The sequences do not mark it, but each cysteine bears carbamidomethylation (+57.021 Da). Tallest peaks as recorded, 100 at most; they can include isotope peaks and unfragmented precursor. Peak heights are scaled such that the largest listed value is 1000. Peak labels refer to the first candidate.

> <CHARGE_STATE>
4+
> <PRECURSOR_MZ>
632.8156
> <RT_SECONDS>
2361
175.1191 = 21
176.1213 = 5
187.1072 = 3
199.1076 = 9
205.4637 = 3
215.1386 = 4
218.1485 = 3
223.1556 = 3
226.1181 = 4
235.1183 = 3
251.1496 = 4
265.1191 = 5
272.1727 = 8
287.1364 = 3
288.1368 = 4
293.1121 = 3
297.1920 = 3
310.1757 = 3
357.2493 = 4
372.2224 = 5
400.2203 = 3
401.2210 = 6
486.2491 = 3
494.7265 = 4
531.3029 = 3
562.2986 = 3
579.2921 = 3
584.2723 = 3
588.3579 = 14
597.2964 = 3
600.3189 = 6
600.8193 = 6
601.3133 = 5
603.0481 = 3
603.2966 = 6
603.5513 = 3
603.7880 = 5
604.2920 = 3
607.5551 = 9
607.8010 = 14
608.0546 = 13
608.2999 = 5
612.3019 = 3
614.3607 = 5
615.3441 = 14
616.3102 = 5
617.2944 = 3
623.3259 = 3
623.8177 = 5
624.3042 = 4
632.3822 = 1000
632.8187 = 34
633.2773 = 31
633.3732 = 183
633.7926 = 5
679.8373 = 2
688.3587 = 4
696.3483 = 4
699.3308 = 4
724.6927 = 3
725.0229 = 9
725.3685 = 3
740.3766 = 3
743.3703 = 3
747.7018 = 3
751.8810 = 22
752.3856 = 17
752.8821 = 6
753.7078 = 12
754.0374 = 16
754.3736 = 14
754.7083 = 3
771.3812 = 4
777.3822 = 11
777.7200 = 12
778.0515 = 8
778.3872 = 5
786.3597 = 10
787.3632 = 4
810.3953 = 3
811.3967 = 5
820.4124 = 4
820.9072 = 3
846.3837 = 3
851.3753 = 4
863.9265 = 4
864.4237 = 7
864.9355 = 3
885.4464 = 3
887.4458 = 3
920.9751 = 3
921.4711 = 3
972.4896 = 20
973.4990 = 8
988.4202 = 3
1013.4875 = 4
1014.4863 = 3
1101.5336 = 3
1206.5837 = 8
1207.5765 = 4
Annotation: 310.18 is y2 +YK | 612.30 is y6 | 699.33 is y7 +S | 786.36 is y8 +S | 1206.58 is y12 | 603.79 is y12^2 | 751.88 is y15^2 +PAK | 820.41 is y16^2 +H | 863.93 is y17^2 +S | 724.69 is y22^3 | 753.71 is y23^3 +S | 777.38 is y24^3 +A | 607.56 is y25^4 +P | 199.11 is b2 +TP | 743.37 is y15-NH3^2 | 811.40 is y16-H2O^2 | 1101.53 is b24-NH3^2 | 632.82 is precursor^4 | 297.19 is internal PAK | 531.30 is internal PAKPH | 604.29 is y12^2+i | 607.80 is y25^4+i | 608.05 is y25^4+2i | 608.30 is y25^4+3i | 752.39 is y15^2+i | 752.88 is y15^2+2i | 754.04 is y23^3+i | 754.37 is y23^3+2i | 754.71 is y23^3+3i | 777.72 is y24^3+i | 778.05 is y24^3+2i | 778.39 is y24^3+3i | 787.36 is y8+i | 820.91 is y16^2+i | 864.42 is y17^2+i | 1207.58 is y12+i
ID: TPASSSSALSHPAKPHSVSSAGSSYK
How sure: confident
Chemical formula: C107H170N32O39; Precursor mass error: +1.2 ppm; Matched intensity: 16%; Backbone bonds with an ion: 12 of 25; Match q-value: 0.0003; Protein: Ubinuclein-1 (UBN1, Q9NPG3); Taxon: Homo sapiens; Measured neutral mass: 2527.233 Da

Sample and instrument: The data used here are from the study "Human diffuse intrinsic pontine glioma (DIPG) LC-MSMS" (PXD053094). The specimen is from Homo sapiens. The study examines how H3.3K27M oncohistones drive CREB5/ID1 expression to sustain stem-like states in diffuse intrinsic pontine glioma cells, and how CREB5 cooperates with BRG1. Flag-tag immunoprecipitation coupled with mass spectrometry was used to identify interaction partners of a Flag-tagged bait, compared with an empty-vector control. Conditions of this sample: material: anti-Flag immunoprecipitate from whole-cell lysate; extract: Flag affinity pull-down, SDS-PAGE gel bands. Enzymatic digestion was performed using trypsin. The instrument in this experiment was Q Exactive HF; ions were fragmented by HCD.